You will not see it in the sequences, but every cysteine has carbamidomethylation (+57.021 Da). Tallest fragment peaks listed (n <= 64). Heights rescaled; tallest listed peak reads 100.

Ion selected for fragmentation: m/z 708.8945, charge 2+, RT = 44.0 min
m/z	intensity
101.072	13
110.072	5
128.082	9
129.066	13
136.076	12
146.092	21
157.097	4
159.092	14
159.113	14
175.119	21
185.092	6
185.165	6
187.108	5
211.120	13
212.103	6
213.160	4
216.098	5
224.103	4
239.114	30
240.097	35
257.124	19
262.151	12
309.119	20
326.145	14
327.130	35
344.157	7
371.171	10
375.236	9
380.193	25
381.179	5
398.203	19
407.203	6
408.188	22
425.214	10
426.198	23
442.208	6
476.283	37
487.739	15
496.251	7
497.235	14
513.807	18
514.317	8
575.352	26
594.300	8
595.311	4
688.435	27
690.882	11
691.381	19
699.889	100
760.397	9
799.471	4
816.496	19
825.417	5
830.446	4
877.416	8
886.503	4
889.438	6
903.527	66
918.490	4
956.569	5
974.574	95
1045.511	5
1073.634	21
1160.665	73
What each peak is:
175.119 y1+
262.151 y2+
375.236 y3+
476.283 y4+
575.352 y5+
688.435 y6+
816.496 y7+
903.527 y8+
1073.634 y10+
1160.665 y11+
257.124 b2+
344.157 b3+
799.471 y7-NH3+
886.503 y8-NH3+
239.114 b2-H2O+
240.097 b2-NH3+
326.145 b3-H2O+
327.130 b3-NH3+
425.214 b4-H2O+
426.198 b4-NH3+
496.251 b5-H2O+
497.235 b5-NH3+
825.417 b8-NH3+
101.072 a1+
699.889 parent-H2O++
159.113 internal SV-CO
185.165 internal LV-CO
187.108 internal SV
213.160 internal LV
216.098 internal QS
Putative IDs: {"QQSVASQLVTLSR": 0.99}
Modified residues: none
Formula: C59H105N19O21
Precursor error: +0.9 ppm
Backbone bonds with an ion: 10 of 12
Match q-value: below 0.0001
Protein match: ABC transporter ATP-binding protein (FRAAL1581, Q0RQD9)
Organism: Frankia alni
Measured neutral mass: 1415.774 Da
Residues the ladder does not order: V4-A5

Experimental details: In terms of species, the sample is from Frankia alni ACN14a. Experimental condition: strain: ACN14a. Digest: trypsin. The instrument in this experiment was Q Exactive.